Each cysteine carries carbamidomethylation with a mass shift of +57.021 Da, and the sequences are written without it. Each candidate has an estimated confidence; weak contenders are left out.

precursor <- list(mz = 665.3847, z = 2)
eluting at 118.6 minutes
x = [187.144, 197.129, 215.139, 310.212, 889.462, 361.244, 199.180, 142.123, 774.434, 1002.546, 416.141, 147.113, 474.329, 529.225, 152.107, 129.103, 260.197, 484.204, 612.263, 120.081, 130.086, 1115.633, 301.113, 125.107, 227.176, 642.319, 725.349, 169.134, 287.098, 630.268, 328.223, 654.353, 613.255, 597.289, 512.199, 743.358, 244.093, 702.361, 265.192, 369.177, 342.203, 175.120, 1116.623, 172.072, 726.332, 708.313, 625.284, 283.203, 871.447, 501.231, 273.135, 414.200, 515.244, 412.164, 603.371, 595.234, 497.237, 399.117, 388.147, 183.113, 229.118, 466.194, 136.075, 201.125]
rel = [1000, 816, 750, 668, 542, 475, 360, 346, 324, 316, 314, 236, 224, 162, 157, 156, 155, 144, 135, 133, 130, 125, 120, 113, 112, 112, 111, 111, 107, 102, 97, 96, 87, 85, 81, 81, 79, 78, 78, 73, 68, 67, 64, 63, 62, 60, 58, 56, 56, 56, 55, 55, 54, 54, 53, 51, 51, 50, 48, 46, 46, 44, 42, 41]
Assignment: LTLLDGNEITLK (0.99)
Calculated mass: 1328.7551 Da; Intensity explained: 70%; Bond coverage: 9 of 11; From protein: Phenylalanine--tRNA ligase beta subunit (pheT, B4ETL1); Residues: 287-298; Order taken from the database: L1-T2, G6-N7
Peak annotations: 147.113 y1; 260.197 y2; 361.244 y3; 474.329 y4; 603.371 y5; 774.434 y7; 889.462 y8; 1002.546 y9; 1115.633 y10; 215.139 b2; 328.223 b3; 129.103 y1-H2O; 130.086 y1-NH3; 871.447 y8-H2O; 197.129 b2-H2O; 310.212 b3-H2O; 187.144 a2; 172.072 int. GN; 199.180 int. LL-CO; 201.125 int. LD-CO; 227.176 int. LL; 229.118 int. LD; 244.093 int. NE; 287.098 int. DGN; 301.113 int. GNE; 342.203 int. LLD; 414.200 int. GNEI; 416.141 int. DGNE

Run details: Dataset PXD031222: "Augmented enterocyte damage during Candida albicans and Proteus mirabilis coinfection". The study's record names Candida albicans and Proteus mirabilis HI4320. Recorded for this sample: strain: HI4320; medium: KBM cell culture medium; treatment: none (unconditioned medium); time: 5 h. Proteolytic enzyme: trypsin. Spectra from Q Exactive HF.